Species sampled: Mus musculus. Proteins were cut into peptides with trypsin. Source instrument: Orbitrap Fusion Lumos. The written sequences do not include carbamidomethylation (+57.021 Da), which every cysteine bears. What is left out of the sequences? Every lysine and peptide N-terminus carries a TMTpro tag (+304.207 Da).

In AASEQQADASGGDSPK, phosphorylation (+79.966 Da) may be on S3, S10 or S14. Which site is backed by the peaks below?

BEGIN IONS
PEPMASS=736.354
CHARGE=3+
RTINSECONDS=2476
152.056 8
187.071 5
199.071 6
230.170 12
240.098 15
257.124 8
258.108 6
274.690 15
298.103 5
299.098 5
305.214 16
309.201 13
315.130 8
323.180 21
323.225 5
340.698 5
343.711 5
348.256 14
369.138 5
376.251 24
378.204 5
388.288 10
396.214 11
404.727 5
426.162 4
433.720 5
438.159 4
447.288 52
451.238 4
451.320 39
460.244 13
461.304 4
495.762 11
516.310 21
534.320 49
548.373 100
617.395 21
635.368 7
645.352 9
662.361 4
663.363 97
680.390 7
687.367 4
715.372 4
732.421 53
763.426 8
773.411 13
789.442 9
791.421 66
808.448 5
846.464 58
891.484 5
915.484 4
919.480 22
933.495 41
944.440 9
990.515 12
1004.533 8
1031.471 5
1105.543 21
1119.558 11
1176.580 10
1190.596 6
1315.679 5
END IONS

The observation of y3 at 715.372 and y6 at 944.440 is consistent with S14 and inconsistent with S10. On the basis of b3 at 534.320, b4 at 663.363 and b5 at 791.421, the site that fits is S14, not S3. It sits on S14: AASEQQADASGGDS[Phospho]PK.

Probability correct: 0.99
Peak identities: 187.071 (int(AD)), 240.098 (int(EQ-H2O)), 257.124 (int(QQ)), 258.108 (int(EQ)), 274.690 (y2²⁺), 305.214 (intact tag), 309.201 (y3-H3PO4²⁺), 315.130 (int(QAD)), 348.256 (a1), 376.251 (b1), 447.288 (b2), 451.320 (y1), 516.310 (b3-H2O), 534.320 (b3), 548.373 (y2), 617.395 (y3-H3PO4), 635.368 (a4), 645.352 (b4-H2O), 663.363 (b4), 715.372 (y3), 732.421 (y4-H3PO4), 763.426 (a5), 773.411 (b5-H2O), 789.442 (y5-H3PO4), 791.421 (b5), 846.464 (y6-H3PO4), 891.484 (a6), 919.480 (b6), 933.495 (y7-H3PO4), 944.440 (y6), 990.515 (b7), 1004.533 (y8-H3PO4), 1031.471 (y7), 1105.543 (b8), 1119.558 (y9-H3PO4), 1176.580 (b9), 1190.596 (y10-H3PO4)